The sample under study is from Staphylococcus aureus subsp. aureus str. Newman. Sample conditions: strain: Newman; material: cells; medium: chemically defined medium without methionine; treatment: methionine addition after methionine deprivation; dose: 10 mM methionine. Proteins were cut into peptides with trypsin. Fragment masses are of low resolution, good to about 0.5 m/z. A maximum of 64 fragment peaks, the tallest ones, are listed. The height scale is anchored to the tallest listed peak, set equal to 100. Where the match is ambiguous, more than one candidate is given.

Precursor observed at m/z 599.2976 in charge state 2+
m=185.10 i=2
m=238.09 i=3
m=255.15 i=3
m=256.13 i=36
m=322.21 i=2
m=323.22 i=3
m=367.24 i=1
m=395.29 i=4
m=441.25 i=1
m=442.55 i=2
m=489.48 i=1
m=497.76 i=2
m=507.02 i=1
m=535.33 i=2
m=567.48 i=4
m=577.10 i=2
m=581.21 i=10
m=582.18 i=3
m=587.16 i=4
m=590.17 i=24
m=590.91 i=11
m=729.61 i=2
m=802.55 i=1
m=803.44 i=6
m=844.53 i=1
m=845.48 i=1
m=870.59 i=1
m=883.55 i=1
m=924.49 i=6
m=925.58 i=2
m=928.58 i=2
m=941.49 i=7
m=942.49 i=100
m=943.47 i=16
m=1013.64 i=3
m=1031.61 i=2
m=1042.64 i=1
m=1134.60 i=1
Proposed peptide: R(+10.01)VEGNNFDAR(+10.01)
Est. probability: 0.65
Next best: other 0.35
Neutral mass: 1196.581 Da
Peak labels:
185.10 y1
256.13 y2
803.44 y7
1031.61 y9
395.29 b3
942.49 b8
924.49 b8-H2O
590.17 p-H2O²⁺
943.47 b8+i